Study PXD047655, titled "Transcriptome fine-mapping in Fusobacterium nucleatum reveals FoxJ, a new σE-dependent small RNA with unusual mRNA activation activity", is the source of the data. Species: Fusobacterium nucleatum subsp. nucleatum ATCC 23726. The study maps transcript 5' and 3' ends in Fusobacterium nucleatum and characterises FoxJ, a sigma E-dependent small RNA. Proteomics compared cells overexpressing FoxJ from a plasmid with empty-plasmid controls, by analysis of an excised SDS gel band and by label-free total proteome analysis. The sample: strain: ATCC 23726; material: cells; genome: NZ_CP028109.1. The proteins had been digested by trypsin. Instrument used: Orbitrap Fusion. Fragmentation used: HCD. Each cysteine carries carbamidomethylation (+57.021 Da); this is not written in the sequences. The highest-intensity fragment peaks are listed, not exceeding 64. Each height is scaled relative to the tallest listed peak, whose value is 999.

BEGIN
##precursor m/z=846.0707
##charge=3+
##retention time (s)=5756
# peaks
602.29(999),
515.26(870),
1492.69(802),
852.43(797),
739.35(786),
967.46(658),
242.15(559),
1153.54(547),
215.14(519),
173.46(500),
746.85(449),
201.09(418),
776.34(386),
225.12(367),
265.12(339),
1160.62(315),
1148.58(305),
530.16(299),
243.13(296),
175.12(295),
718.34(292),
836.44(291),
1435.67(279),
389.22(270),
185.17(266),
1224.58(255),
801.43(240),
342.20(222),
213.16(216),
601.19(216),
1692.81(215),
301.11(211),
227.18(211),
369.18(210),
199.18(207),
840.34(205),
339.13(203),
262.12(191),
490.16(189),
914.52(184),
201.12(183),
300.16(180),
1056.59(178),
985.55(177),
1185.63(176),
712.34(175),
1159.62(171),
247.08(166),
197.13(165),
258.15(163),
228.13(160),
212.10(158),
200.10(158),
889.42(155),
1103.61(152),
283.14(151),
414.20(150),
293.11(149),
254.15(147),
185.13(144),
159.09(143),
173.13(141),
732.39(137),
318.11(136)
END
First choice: IQGDMDAISIGPNAWDLHSPNER - 0.99
PTMs: none
Formula: C108H166N32O37S
Precursor mass error: +3.6 ppm
Matched intensity: 53%
Protein: Cytosol non-specific dipeptidase (DNF10_11345, A0A323TSH1)
Protein's organism: Fusobacterium nucleatum
Observed mass: 2535.190 Da
Stretches of unproven order: I1-Q2, G3-D4, M5-I8, S9-I10, P12-N13, P20-E22
Ion assignments: 159.09 immonium W, 173.13 int. IS-CO, 175.12 y1, 185.13 int. AI, 201.12 int. IS, 212.10 int. PN, 225.12 b2-NH3, 242.15 b2, 247.08 int. DM, 258.15 int. SIG, 283.14 int. PNA, 300.16 int. DAI, 301.11 int. QGD, 318.11 int. MDA, 414.20 b4, 515.26 y4, 602.29 y5, 718.34 y12^2, 739.35 y6, 746.85 y13^2, 852.43 y7, 967.46 y8, 1153.54 y9, 1224.58 y10, 1435.67 y12, 1492.69 y13, 1692.81 y15